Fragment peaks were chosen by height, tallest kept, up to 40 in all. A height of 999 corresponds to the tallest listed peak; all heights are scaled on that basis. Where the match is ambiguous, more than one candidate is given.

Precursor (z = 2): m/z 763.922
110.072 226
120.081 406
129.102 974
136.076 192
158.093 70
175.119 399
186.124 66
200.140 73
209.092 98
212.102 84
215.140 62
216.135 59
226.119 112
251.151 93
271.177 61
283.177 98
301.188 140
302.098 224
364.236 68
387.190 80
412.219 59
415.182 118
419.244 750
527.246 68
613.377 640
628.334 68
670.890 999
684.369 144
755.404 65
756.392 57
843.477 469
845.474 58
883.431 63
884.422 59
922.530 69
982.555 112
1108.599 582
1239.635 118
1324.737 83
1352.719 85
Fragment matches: [(175.12, "y1"), (419.24, "y3"), (843.48, "y7"), (613.38, "y10^2"), (670.89, "y11^2"), (302.10, "b3"), (415.18, "b4"), (684.37, "b6"), (1108.60, "b10"), (1239.64, "b11"), (1352.72, "b12"), (158.09, "y1-17"), (271.18, "y2-17"), (982.56, "y8-17"), (387.19, "a4"), (1324.74, "a12"), (755.40, "p-17^2")]
Candidate: ADDLLRPVLDMLR
Certainty: 0.99
Intensity explained: 61%

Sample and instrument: Origin (species): Mus musculus. Recorded for this sample: strain: NRAS-mutated mouse melanoma cells; material: cultured melanoma cells; medium: HAM F-12 with 10% fetal bovine serum; extract: anti-ARAF immunoprecipitation, on-bead tryptic digest. Digest: trypsin. The instrument was Q Exactive HF-X, and the fragmentation method was HCD.